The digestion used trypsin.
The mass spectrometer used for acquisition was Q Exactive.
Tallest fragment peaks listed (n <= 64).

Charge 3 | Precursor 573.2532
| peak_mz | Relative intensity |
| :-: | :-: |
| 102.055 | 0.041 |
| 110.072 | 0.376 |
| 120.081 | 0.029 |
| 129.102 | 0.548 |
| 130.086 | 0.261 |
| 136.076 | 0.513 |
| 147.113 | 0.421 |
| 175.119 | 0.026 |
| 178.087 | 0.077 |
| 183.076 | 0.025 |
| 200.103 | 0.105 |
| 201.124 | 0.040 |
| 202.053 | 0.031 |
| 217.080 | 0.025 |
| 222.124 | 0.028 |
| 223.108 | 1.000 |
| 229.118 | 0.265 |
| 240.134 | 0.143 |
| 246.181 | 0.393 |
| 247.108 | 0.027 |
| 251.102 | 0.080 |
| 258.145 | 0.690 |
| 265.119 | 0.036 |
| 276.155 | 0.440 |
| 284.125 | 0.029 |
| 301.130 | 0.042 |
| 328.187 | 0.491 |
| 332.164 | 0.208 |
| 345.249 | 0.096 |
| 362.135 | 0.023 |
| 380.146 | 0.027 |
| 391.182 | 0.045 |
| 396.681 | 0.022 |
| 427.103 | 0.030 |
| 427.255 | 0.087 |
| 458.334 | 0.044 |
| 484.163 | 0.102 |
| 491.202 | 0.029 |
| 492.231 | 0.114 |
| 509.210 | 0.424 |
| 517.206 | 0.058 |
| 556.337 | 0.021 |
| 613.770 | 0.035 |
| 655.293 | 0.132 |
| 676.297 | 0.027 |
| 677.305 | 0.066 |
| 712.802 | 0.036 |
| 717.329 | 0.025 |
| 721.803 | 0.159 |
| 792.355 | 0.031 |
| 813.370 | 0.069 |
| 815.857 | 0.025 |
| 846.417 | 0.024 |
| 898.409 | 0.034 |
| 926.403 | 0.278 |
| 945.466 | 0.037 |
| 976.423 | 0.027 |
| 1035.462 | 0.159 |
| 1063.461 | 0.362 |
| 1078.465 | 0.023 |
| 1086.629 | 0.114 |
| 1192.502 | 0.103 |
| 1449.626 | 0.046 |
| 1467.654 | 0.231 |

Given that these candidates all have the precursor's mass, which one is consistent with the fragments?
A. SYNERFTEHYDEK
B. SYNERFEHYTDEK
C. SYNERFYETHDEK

Option B. b and y ions matched: 9 for A, 15 for B and 8 for C.

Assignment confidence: confident
Labelled peaks:
y1 +K	147.11
y2 +E	276.16
y3 +D	391.18
y4 +T	492.23
y5 +Y	655.29
y6 +H	792.36
y6(2+)	396.68
y10(2+)	677.31
y11 +N	1467.65
y12(2+) +Y	815.86
b2 +SY	251.10
b7	926.40
b8 +H	1063.46
b9(2+) +Y	613.77
b11(2+) +TD	721.80
y1-H2O	129.10
y1-NH3	130.09
y2-H2O	258.15
y11-H2O	1449.63
b11-H2O(2+)	712.80
a2	223.11
a7	898.41
a8	1035.46
int TD	217.08
int YT-H2O	247.11
int YT	265.12
int HY	301.13
int YTD-H2O	362.14
int YTD	380.15
int HYTD	517.21
E immonium	102.06
H immonium	110.07
F immonium	120.08
Y immonium	136.08